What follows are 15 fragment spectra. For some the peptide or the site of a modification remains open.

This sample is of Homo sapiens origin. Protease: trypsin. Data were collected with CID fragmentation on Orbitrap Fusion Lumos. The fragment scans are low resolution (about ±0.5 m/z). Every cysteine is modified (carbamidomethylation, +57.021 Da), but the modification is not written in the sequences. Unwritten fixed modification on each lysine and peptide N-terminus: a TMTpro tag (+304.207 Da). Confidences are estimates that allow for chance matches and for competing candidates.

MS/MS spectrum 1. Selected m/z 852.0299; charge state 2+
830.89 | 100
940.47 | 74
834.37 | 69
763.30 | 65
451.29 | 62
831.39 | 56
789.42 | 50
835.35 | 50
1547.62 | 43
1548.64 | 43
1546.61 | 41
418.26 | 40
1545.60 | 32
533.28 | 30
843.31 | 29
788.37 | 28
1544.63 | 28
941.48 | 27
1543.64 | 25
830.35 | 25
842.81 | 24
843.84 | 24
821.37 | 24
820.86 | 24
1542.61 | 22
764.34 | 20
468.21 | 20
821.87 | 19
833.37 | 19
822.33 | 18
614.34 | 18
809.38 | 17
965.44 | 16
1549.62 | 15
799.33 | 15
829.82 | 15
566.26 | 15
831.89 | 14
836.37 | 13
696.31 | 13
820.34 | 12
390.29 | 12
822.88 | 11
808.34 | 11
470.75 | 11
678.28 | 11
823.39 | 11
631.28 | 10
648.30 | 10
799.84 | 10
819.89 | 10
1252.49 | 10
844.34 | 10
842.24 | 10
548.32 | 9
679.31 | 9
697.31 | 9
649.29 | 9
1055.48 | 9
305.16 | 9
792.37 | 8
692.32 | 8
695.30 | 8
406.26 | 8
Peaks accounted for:
y1: 451.29
y3: 940.47
y4: 1055.48
b1: 406.26
b3: 648.30
b4: 763.30
b5: 820.34
b6: 1252.49
prec-H2O^2: 843.31
b4 iso1: 764.34
y3 iso1: 941.48
First choice: TLEDGKK [strong, 95%]
Calculated mass: 1702.0447 Da
Precursor mass error: +0.3 ppm
Cleavages seen: 5 of 6

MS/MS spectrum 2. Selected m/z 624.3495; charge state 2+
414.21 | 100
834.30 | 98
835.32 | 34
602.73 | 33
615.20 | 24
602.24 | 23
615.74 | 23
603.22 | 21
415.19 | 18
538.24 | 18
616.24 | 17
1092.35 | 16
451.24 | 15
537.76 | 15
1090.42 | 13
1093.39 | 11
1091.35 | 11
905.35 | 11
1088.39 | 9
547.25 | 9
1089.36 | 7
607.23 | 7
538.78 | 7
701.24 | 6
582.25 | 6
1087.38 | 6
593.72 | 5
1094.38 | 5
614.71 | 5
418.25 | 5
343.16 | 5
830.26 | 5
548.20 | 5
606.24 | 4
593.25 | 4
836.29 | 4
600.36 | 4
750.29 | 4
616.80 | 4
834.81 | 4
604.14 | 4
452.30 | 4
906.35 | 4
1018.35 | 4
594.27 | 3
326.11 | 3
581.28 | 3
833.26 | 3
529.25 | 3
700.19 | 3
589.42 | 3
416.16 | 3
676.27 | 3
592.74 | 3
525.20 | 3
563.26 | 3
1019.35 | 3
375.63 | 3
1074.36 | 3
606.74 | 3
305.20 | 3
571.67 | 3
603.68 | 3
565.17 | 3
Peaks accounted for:
y3: 343.16
y4: 414.21
y6: 600.36
y8: 830.26
b1: 418.25
b2: 547.25
b5: 834.30
b6: 905.35
y3-NH3: 326.11
y6-H2O: 582.25
prec-H2O^2: 615.20
y4 iso1: 415.19
b6 iso1: 906.35
First choice: LETADAPAR [very strong, 99%]
Calculated mass: 1246.6842 Da
Precursor mass error: +0.2 ppm
Cleavages seen: 5 of 8

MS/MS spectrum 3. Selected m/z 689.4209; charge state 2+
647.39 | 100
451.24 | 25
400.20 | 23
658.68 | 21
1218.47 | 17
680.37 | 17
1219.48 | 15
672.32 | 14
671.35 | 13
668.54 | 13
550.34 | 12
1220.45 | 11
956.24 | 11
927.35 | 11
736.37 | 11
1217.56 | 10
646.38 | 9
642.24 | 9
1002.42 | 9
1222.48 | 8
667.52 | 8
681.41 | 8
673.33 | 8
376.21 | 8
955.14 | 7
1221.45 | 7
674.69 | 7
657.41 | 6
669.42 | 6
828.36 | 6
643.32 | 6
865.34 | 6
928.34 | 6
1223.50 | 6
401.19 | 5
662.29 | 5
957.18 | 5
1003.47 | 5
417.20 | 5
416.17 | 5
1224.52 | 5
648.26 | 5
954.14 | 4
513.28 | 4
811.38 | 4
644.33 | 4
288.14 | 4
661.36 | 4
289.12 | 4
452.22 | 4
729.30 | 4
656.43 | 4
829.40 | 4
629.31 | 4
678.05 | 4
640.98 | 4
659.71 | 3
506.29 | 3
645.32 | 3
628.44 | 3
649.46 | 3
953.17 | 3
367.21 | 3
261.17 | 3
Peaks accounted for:
y1: 451.24
y2: 550.34
y4: 736.37
y5: 865.34
y6: 1002.42
b1: 376.21
b2: 513.28
b3: 642.24
b4: 729.30
b5: 828.36
b6: 927.35
prec-H2O^2: 680.37
y1 iso1: 452.22
b5 iso1: 829.40
b6 iso1: 928.34
y6 iso1: 1003.47
First choice: AHESVVK [very strong, 99%]
Calculated mass: 1376.8273 Da
Precursor mass error: -0.0 ppm
Cleavages seen: 6 of 6

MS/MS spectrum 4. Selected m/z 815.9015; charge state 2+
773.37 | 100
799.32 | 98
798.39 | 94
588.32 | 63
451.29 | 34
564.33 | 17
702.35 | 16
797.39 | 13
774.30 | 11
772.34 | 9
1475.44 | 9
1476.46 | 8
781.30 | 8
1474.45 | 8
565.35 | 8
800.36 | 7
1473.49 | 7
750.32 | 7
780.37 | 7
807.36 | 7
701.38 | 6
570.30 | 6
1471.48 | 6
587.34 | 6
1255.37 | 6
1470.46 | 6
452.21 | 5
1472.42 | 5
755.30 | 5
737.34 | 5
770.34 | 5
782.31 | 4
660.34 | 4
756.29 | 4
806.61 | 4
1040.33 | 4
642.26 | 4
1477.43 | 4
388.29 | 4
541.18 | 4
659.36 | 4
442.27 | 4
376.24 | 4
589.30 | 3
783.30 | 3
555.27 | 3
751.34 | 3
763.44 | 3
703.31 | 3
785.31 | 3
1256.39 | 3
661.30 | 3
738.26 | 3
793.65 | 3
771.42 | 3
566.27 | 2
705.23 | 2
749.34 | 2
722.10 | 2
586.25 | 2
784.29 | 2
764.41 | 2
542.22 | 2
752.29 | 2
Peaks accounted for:
y5: 564.33
y10: 1040.33
b1: 376.24
b5: 806.61
y5 iso1: 565.35
First choice: ASQNTSSSNSSTR [strong, 90%]
Calculated mass: 1629.7879 Da
Precursor mass error: +0.3 ppm
Cleavages seen: 4 of 12

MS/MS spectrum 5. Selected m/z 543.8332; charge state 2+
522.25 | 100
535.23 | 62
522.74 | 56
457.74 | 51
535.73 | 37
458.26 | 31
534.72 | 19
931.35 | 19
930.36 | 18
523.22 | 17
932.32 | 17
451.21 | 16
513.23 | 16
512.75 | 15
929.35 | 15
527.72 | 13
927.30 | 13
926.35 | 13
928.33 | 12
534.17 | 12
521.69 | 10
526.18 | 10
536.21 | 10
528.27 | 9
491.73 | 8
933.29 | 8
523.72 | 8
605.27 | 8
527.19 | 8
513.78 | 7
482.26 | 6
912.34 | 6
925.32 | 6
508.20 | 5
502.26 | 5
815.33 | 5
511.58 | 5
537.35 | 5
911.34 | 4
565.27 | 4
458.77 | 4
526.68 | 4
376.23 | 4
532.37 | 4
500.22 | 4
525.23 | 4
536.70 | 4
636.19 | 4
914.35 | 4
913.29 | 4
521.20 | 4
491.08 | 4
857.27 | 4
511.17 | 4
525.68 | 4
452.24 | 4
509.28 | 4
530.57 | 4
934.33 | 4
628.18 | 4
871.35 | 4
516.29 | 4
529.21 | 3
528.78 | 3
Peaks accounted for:
y4: 482.26
b1: 376.23
b3: 534.17
b4: 605.27
b3-H2O: 516.29
prec-H2O^2: 535.23
prec-NH3^2: 535.73
First choice: ASAAPLPR [strong, 90%]
Calculated mass: 1085.6518 Da
Precursor mass error: +0.1 ppm
Cleavages seen: 3 of 7

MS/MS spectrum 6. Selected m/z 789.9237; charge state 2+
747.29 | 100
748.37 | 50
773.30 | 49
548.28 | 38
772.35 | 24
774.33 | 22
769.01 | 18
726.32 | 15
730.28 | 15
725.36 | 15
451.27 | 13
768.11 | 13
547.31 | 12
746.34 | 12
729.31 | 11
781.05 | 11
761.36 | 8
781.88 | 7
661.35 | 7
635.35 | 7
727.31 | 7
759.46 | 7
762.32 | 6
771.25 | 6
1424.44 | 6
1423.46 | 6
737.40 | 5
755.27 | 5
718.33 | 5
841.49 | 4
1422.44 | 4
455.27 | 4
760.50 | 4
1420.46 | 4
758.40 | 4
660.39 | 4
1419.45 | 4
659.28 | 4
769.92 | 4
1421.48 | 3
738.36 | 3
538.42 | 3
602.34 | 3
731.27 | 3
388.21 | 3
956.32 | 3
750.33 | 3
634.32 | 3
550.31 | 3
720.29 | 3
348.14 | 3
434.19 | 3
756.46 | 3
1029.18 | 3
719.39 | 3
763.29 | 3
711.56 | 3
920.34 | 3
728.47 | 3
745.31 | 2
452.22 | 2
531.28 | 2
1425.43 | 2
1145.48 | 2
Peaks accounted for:
y6: 659.28
y11: 1145.48
b1: 434.19
b2: 548.28
b4: 720.29
b6: 920.34
y8-H2O: 841.49
b2-NH3: 531.28
b5-H2O: 773.30
prec-H2O^2: 781.05
First choice: ENTAAENGLTVR [strong, 90%]
Calculated mass: 1577.8334 Da
Precursor mass error: -0.3 ppm
Cleavages seen: 4 of 11

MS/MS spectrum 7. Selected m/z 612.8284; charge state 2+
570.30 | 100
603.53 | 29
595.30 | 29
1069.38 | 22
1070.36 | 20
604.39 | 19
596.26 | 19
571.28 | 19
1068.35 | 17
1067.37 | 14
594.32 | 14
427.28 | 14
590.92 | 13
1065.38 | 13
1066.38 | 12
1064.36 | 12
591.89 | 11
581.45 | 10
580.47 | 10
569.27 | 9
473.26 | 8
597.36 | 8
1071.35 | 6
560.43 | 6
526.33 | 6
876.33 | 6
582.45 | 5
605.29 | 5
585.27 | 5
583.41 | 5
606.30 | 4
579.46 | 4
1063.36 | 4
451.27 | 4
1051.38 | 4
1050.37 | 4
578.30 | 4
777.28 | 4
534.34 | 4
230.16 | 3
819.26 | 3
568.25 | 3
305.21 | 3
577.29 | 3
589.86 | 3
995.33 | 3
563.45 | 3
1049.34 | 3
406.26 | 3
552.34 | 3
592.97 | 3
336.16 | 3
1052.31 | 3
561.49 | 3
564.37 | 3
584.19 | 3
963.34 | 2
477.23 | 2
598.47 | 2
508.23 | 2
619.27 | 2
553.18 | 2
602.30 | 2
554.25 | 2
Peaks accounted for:
y6: 619.27
y8: 819.26
b1: 406.26
b2: 477.23
b5: 777.28
b6: 876.33
y6-NH3: 602.30
a3: 578.30
First choice: TAENGVSSR [strong, 90%]
Calculated mass: 1223.6431 Da
Precursor mass error: -0.7 ppm
Cleavages seen: 5 of 8

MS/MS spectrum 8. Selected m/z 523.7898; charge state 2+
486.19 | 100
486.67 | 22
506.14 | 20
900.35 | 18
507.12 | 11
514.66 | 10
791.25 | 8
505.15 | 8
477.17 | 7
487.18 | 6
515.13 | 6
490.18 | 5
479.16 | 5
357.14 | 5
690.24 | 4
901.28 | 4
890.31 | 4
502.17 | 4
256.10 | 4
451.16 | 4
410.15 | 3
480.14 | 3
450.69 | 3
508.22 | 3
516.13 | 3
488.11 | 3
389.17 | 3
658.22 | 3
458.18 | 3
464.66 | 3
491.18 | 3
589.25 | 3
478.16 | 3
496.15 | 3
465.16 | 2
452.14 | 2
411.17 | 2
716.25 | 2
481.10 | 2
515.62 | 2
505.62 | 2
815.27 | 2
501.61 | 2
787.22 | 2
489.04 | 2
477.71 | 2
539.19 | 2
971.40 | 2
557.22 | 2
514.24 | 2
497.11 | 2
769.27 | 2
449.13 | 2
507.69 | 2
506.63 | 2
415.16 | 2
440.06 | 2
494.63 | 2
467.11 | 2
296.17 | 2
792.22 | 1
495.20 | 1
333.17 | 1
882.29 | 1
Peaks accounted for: -
First choice: not identified

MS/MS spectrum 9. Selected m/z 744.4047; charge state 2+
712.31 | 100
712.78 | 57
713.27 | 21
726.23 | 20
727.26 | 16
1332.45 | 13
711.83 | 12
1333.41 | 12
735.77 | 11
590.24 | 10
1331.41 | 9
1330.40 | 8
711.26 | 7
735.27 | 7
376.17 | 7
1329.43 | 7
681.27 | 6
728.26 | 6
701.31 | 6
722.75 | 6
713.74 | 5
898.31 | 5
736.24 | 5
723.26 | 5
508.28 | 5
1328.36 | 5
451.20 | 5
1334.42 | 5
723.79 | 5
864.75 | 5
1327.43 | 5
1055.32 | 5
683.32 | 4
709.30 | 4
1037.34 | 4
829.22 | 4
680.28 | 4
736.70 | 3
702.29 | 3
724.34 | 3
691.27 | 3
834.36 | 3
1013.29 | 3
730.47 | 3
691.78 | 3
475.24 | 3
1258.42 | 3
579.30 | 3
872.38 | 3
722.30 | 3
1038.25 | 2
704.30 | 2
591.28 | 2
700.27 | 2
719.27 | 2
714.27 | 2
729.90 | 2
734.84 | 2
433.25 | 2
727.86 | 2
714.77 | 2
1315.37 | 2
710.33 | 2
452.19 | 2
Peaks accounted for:
y1: 451.20
y2: 508.28
y5: 898.31
y6: 1013.29
b1: 376.17
b2: 475.24
b3: 590.24
b4: 719.27
b7: 1037.34
y1-H2O: 433.25
b4-H2O: 701.31
y1 iso1: 452.19
b3 iso1: 591.28
b4-H2O iso1: 702.29
b7 iso1: 1038.25
First choice: AVDEM(+15.99)NGK [moderate, 70%]

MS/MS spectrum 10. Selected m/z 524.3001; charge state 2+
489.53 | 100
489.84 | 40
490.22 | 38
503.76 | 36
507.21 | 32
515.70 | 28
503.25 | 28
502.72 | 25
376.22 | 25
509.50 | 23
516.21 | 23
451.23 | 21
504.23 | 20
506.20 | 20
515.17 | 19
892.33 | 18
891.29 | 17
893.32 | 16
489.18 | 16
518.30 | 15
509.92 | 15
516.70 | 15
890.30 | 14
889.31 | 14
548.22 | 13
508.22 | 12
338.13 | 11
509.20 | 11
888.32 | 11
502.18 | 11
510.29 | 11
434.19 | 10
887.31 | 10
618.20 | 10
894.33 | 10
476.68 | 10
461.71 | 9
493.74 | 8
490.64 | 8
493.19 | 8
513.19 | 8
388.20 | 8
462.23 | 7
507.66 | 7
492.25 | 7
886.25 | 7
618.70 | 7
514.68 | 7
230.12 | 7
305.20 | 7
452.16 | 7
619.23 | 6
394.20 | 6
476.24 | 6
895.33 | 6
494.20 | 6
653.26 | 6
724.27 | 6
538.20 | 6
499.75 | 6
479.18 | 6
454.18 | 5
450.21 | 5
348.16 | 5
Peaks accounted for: -
First choice: none found

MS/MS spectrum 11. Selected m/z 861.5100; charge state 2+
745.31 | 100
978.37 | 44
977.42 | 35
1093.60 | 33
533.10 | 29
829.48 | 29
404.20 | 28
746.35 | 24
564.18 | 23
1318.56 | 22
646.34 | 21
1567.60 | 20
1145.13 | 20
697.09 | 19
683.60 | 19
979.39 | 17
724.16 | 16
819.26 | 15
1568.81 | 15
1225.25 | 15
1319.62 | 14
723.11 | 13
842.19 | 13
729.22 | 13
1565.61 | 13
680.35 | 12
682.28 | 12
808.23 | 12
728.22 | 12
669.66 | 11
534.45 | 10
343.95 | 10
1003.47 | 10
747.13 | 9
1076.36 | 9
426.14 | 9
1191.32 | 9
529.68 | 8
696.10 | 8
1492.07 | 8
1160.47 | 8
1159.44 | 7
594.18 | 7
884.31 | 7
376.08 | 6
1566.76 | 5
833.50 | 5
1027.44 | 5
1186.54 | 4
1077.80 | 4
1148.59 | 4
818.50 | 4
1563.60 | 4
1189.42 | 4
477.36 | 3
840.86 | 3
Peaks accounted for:
y6: 682.28
y9: 977.42
y10: 1076.36
y11: 1189.42
y12: 1318.56
b1: 404.20
b2: 533.10
b3: 646.34
b4: 745.31
b5: 842.19
y10-H2O^2: 529.68
a1: 376.08
b4 iso1: 746.35
First choice: VELVPPTPAEIPR [moderate, 65%]

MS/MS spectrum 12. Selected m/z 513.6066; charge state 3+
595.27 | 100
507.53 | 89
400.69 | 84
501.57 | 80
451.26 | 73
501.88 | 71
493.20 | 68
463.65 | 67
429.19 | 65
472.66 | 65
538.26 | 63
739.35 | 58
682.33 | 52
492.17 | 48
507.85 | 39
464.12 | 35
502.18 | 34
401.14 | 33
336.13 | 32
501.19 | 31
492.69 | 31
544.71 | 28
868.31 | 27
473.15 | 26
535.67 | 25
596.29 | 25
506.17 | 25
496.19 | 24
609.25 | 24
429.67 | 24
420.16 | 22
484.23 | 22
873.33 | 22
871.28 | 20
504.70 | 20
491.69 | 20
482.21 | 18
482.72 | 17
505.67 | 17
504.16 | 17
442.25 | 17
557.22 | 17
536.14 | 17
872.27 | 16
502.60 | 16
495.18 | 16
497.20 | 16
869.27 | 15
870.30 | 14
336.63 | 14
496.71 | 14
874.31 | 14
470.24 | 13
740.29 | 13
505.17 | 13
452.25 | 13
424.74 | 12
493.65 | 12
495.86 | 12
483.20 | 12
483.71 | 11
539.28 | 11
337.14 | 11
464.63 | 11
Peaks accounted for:
y1: 451.26
y2: 538.26
y3: 595.27
y4: 682.33
y5: 739.35
y6: 868.31
y7^2: 491.69
b1: 442.25
b2: 557.22
b3^2: 336.13
b4^2: 400.69
b5^2: 429.19
b6^2: 472.66
b7^2: 501.57
b8^2: 544.71
prec-H2O^3: 507.53
y1 iso1: 452.25
y2 iso1: 539.28
y3 iso1: 596.29
y5 iso1: 740.29
y6 iso1: 869.27
First choice: HDNEGSGSK [very strong, 99%]
Calculated mass: 1537.7982 Da
Precursor mass error: -0.1 ppm
Cleavages seen: 8 of 8

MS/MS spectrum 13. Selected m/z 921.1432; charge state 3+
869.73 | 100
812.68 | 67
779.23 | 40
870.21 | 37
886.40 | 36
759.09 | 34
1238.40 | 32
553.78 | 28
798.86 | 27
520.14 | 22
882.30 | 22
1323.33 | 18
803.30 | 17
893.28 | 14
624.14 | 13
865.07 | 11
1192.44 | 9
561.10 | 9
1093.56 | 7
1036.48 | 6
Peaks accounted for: -
First choice: none found

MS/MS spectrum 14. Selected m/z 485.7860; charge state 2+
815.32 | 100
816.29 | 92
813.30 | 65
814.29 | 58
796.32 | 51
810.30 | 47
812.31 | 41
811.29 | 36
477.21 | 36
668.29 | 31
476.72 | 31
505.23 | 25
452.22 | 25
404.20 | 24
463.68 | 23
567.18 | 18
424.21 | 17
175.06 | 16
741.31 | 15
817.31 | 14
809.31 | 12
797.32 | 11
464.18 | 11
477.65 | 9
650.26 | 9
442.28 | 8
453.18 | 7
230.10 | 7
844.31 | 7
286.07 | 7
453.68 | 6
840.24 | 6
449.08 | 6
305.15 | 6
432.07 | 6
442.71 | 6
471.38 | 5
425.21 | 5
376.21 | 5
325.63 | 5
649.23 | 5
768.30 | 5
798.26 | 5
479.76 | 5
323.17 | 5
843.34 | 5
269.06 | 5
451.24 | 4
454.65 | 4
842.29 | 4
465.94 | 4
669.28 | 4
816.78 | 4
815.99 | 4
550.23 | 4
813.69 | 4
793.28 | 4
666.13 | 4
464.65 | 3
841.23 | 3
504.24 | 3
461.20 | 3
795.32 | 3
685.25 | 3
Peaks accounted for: -
First choice: none found

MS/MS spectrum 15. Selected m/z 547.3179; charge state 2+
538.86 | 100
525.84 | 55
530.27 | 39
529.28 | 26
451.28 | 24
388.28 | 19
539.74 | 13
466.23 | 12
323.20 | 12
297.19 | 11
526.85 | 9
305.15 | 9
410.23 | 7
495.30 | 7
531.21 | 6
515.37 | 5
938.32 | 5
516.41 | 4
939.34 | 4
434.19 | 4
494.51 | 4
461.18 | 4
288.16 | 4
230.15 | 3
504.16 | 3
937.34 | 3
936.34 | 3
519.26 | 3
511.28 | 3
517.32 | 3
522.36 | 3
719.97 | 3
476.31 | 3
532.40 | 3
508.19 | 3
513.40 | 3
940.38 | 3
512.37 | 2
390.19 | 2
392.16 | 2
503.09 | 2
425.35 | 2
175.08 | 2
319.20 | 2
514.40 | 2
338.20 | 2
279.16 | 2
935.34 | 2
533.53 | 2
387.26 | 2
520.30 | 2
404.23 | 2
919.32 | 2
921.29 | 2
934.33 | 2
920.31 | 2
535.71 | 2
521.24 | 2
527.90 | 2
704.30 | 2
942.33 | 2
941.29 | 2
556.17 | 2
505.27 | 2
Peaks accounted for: -
First choice: unassigned